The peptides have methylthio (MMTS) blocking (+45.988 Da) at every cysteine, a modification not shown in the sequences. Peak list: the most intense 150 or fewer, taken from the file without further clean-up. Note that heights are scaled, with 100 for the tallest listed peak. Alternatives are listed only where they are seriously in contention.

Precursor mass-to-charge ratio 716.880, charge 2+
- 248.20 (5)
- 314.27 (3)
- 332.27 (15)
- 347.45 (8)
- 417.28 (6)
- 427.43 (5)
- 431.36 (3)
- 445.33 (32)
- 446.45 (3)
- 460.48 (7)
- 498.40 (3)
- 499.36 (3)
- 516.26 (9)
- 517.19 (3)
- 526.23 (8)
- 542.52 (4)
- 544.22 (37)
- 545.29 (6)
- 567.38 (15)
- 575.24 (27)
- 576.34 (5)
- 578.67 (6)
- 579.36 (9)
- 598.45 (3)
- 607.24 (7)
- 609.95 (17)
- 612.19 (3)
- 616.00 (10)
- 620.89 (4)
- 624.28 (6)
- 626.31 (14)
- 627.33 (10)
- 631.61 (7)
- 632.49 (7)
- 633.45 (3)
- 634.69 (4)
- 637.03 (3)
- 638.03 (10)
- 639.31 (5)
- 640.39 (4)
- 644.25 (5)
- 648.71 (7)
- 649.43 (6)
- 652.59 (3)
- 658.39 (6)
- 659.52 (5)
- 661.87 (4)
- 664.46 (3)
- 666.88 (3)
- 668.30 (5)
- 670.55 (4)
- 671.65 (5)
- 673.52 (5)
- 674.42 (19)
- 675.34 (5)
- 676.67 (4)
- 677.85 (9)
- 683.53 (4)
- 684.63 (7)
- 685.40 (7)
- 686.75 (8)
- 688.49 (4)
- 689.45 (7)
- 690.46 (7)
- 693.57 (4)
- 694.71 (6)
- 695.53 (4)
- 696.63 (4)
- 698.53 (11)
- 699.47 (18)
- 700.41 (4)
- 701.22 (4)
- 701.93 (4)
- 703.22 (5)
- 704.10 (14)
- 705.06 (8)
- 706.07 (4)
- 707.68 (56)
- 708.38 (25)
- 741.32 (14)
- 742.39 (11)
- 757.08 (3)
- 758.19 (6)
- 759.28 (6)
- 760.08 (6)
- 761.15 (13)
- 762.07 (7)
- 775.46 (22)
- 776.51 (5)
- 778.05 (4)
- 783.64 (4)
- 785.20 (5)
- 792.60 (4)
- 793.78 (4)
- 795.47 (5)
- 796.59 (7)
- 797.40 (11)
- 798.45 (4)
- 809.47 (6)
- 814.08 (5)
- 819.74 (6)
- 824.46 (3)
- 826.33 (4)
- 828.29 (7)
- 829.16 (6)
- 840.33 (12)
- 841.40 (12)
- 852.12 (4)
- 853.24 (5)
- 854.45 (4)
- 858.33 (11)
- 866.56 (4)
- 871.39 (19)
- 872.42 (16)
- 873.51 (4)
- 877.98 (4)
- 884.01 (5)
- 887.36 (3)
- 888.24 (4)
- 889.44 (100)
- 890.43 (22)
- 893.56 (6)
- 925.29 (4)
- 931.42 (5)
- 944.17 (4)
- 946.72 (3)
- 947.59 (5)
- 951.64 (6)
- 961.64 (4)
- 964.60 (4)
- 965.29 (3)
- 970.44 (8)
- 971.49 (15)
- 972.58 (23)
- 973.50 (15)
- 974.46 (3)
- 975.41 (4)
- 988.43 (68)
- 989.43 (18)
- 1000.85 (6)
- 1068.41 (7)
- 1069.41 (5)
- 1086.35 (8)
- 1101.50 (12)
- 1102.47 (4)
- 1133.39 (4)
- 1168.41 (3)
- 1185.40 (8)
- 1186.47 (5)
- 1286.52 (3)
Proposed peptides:
1) SDEIVNTVDIVTK, probability 99%
Modified residues: none
Molecular formula: C61H105N15O24
Calculated monoisotopic mass: 1431.7457 Da
Backbone bonds with an ion: 9 of 12
From protein: Microtubule-associated protein futsch (BEMITA_LOCUS7537, A0A9P0C8R0)
Protein positions: 3247-3259
Neutral mass: 1431.745 Da
Assignments: 889.44 [y8] | 988.43 [y9] | 707.68 [parent-H2O^2] | 544.22 [b5] | 445.33 [b4 or y8^2] | 575.24 [y5] | 890.43 [y8 M+1] | 775.46 [y7] | 871.39 [y8-H2O] | 674.42 [y6] | 989.43 [y9 M+1] | 332.27 [b3] | 971.49 [y9-NH3] | 741.32 [b7-H2O] | 1101.50 [y10] | 840.33 [b8-H2O] | 858.33 [b8] | 616.00 [y11^2] | 516.26 [a5] | 970.44 [y9-H2O] | 1086.35 [b10] | 526.23 [b5-H2O] | 658.39 [b6] | 545.29 [b5 M+1] | 248.20 [y2] | 675.34 [y6 M+1] | 576.34 [y5 M+1] | 776.51 [y7 M+1] | 1102.47 [y10 M+1]

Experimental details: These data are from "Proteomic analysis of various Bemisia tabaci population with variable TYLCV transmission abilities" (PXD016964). This sample is of Bemisia tabaci origin. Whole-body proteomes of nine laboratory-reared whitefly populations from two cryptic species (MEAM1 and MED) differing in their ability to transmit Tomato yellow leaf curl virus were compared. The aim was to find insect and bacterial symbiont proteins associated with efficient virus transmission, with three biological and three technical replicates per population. Sample details: material: whole adult insects; medium: cotton seedlings. The peptides come from proteins digested with trypsin. Acquired on LTQ Orbitrap Velos. Fragment masses are of low resolution, good to about 0.5 m/z.